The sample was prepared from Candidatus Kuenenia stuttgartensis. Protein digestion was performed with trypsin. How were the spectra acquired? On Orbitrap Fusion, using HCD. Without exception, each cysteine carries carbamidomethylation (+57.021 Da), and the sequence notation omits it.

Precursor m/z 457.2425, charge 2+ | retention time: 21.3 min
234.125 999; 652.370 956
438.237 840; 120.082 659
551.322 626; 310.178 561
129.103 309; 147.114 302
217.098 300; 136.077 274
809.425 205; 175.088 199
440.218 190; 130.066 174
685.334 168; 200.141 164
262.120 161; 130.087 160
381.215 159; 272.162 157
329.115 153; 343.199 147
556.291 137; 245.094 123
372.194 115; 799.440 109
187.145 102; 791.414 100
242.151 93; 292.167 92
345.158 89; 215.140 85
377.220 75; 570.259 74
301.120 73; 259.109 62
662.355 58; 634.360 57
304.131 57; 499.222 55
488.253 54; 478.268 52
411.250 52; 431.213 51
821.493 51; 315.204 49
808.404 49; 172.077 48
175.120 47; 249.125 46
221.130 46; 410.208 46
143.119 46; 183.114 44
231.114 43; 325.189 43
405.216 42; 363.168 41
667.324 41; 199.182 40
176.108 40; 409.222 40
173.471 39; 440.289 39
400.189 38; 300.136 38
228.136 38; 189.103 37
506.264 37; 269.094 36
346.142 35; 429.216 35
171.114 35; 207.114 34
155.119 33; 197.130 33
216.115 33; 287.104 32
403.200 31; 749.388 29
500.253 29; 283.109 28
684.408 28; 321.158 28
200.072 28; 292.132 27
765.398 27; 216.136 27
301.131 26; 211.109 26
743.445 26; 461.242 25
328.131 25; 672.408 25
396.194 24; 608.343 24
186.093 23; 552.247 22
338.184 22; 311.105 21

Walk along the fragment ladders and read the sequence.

With m/z 457.2425 and charge 2+, the precursor has a neutral mass of 912.470 Da.

y ions read from the C-terminal end; the starting point is water plus a proton (19.018):
y1 147.114: +128.096 = K
y2 310.178: +163.064 = Y
y3 381.215: +71.037 = A
y4 438.237: +57.022 = G
y5 551.322: +113.085 = L/I
y6 652.370: +101.048 = T
y7 799.440: +147.070 = F
Delta (MH+ - last y): 114.04 = N

Start at 1.007 (a proton) and follow the b series from the N-terminus:
b2 262.120: +261.113 = a gap consistent with F + N
b3 363.168: +101.048 = T

The spectrum matches NFTLGAYK, whose calculated mass is 912.471 Da. The ladders do not distinguish L from I.

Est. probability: 99%
Matched peaks:
120.082 → immonium F
129.103 → y1-H2O
130.087 → y1-NH3
136.077 → immonium Y
143.119 → internal LG-CO
147.114 → y1
171.114 → internal LG
187.145 → internal TL-CO
197.130 → internal TL-H2O
211.109 → y4-NH3^2
215.140 → internal TL
221.130 → internal FT-CO
231.114 → internal FT-H2O
234.125 → a2
242.151 → internal LGA
245.094 → b2-NH3
249.125 → internal FT
262.120 → b2
272.162 → internal TLG
292.132 → internal GAY
292.167 → y2-H2O
310.178 → y2
343.199 → internal TLGA
345.158 → b3-H2O
346.142 → b3-NH3
363.168 → b3
381.215 → y3
405.216 → internal LGAY
438.237 → y4
551.322 → y5
634.360 → y6-H2O
652.370 → y6
799.440 → y7